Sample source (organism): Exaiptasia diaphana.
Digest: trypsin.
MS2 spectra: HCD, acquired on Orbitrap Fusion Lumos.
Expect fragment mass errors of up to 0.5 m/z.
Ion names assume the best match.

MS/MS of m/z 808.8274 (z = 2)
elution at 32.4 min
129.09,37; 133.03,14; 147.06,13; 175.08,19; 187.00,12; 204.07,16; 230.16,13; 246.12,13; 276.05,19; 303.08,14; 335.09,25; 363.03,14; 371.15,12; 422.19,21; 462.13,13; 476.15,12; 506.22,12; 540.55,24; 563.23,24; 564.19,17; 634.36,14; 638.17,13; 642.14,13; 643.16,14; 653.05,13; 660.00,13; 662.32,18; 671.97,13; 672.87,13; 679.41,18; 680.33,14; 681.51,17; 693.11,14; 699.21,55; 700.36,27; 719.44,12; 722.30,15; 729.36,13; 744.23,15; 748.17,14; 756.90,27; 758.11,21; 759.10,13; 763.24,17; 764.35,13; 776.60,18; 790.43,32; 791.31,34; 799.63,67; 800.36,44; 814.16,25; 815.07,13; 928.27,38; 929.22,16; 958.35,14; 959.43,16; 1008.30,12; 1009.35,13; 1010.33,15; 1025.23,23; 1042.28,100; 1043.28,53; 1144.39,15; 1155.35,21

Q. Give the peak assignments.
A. 175.08 is y1, 335.09 is y2, 422.19 is y3, 642.14 is y5, 699.21 is y6, 814.16 is y7, 928.27 is y8, 1042.28 is y9, 1155.35 is y10, 187.00 is b2, 462.13 is b4, 958.35 is b9-NH3, 799.63 is prec-H2O^2, 700.36 is y6 isotope, 815.07 is y7 isotope, 929.22 is y8 isotope, 1043.28 is y9 isotope

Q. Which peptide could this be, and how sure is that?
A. VSDC(cam)INNDGGYSC(cam)R
Conf.: confident, 99%

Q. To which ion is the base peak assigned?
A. The signal at m/z 1042.28 corresponds to y9, namely the last 9 residues (NNDGGYSCR), charge 1+.

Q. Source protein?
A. Sushi, von Willebrand factor type A, EGF and pentraxin domain-containing protein 1-like (A0A913XCR5), residues 279 to 292.

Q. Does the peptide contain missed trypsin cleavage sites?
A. Missed sites: 0.

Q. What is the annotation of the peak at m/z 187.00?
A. m/z 187.00 represents b2, namely the first 2 residues (VS), charge 1+.